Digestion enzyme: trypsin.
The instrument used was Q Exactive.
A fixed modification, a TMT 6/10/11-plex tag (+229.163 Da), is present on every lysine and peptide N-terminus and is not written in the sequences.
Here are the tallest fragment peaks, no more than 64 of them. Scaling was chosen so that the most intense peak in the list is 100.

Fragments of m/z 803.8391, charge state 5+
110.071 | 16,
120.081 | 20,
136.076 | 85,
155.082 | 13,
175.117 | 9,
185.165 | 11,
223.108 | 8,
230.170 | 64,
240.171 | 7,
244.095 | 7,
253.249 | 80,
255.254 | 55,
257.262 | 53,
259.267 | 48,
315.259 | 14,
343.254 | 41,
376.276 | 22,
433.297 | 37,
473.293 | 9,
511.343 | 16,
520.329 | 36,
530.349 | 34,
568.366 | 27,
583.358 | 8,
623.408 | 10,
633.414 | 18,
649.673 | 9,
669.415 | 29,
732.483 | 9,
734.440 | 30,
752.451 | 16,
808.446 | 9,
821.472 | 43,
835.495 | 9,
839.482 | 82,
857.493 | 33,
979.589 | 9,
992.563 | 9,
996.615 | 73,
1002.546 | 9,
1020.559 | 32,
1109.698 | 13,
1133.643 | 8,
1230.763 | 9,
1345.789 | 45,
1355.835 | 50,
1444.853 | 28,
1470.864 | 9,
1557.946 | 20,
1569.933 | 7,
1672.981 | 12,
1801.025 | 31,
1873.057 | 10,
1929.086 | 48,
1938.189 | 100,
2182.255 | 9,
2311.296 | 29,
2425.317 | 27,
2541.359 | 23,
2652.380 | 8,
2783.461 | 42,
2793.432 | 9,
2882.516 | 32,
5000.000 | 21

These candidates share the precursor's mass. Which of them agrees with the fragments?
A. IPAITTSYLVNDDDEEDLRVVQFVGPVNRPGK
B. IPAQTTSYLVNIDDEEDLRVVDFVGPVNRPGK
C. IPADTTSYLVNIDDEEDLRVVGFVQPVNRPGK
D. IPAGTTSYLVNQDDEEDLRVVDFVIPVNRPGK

D (IPAGTTSYLVNQDDEEDLRVVDFVIPVNRPGK). b and y ion matches: 6 for A, 6 for B, 6 for C and 21 for D.

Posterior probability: 0.99
Ions assigned: y1 = 376.276 | y2 = 433.297 | y3 = 530.349 | y7 = 996.615 | y8 = 1109.698 | y10 = 1355.835 | y11 = 1470.864 | y12 = 1569.933 | y15 = 1938.189 | y17 = 2182.255 | y18 = 2311.296 | y20 = 2541.359 | y22 = 2783.461 | y23 = 2882.516 | b1 = 343.254 | b3 = 511.343 | b4 = 568.366 | b5 = 669.415 | b7 = 857.493 | b8 = 1020.559 | b9 = 1133.643 | y7-17 = 979.589 | y21-17 = 2652.380 | b6-18 = 752.451 | b7-18 = 839.482 | b8-18 = 1002.546 | a1 = 315.259 | a8 = 992.563 | internal PG = 155.082 | internal QD = 244.095 | immonium F = 120.081 | immonium Y = 136.076 | cleaved tag = 230.170